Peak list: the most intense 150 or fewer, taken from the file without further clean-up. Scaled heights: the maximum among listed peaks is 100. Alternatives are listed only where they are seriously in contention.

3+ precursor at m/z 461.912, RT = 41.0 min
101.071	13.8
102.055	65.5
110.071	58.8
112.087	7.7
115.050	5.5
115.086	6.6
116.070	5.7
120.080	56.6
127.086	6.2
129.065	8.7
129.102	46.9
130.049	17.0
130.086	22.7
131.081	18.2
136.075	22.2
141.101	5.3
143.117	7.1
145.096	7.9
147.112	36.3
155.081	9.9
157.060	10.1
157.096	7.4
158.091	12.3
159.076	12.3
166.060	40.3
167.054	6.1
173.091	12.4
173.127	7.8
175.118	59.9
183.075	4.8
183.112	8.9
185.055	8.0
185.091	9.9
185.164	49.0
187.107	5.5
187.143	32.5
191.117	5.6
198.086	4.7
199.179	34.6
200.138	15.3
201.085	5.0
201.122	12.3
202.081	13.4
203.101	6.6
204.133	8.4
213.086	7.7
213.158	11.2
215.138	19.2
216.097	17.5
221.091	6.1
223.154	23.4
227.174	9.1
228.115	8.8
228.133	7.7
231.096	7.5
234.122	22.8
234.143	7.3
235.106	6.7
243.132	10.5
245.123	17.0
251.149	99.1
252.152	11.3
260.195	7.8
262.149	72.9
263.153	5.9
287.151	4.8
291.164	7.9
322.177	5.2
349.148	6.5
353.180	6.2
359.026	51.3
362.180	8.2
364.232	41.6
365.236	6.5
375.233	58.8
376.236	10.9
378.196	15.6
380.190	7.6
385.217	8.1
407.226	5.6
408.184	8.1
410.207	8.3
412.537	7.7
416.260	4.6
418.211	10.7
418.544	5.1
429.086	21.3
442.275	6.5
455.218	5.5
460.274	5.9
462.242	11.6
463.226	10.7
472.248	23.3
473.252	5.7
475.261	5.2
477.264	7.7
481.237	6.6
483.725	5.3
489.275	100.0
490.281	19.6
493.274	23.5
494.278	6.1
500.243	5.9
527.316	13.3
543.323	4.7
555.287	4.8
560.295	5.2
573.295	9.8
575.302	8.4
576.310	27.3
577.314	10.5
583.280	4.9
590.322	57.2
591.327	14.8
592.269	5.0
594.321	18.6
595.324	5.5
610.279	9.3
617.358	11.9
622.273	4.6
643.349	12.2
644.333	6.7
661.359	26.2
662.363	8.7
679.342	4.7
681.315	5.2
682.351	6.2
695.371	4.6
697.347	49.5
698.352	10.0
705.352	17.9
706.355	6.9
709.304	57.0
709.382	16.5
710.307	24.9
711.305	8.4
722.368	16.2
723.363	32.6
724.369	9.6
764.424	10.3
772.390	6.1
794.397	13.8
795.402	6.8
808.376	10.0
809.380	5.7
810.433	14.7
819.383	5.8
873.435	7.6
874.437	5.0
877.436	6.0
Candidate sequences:
#1 IHLETEATNISR	99%
Molecular formula: C58H98N18O21; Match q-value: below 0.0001; Species: Sparus aurata; Stretches of unproven order: I1-H2
Peak identities: 489.275 is y4, 251.149 is b2, 262.149 is y2, 102.055 is immonium E, 175.118 is y1, 110.071 is immonium H, 375.233 is y3, 590.322 is y5, 364.232 is b3, 723.363 is b6, 576.310 is b5-18, 661.359 is y6, 493.274 is b4, 223.154 is a2, 472.248 is y4-17, 490.281 is y4+i, 215.138 is internal LE-28, 594.321 is b5, 705.352 is b6-18, 216.097 is internal TN, 245.123 is y2-17, 200.138 is internal NI-28, 591.327 is y5+i, 794.397 is b7, 173.091 is internal AT, 158.091 is y1-17, 201.122 is internal IS, 643.349 is y6-18, 252.152 is b2+i, 376.236 is y3+i, 577.314 is b5-18+i, 243.132 is internal LE, 155.081 is internal AT-18, 573.295 is y5-17, 724.369 is b6+i, 183.112 is internal IS-18, 662.363 is y6+i, 362.180 is internal HLE-18, 145.096 is internal AT-28, 173.127 is internal IS-28, 228.133 is internal NI, 112.087 is immonium R-17, 213.086 is internal ET-18, 380.190 is internal HLE, 873.435 is y8-18, 231.096 is internal ET, 706.355 is b6-18+i, 795.402 is b7+i, 644.333 is y6-17, 203.101 is internal ET-28, 481.237 is internal HLET, 365.236 is b3+i, 353.180 is b6-18(2+), 772.390 is y7-18, 494.278 is b4+i, 877.436 is b8-18, 263.153 is y2+i, 473.252 is y4-17+i, 595.324 is b5+i, 322.177 is y6-18(2+), 475.261 is b4-18, 201.085 is internal EA, 874.437 is y8-18+i, 183.075 is internal EA-18, 287.151 is y5-17(2+), 198.086 is internal TN-18, 695.371 is a6
Likely interfering peptide: ILGYVSSGK, 2+, precursor 462.26. Ions: 147.112 is y1, 204.133 is y2, 227.174 is b2, 291.164 is y3, 378.196 is y4, 477.264 is y5, 697.347 is y7, 810.433 is y8

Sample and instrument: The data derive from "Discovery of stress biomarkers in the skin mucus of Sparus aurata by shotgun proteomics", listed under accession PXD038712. Sample species: Sparus aurata. Digested with trypsin. Measured on Q Exactive.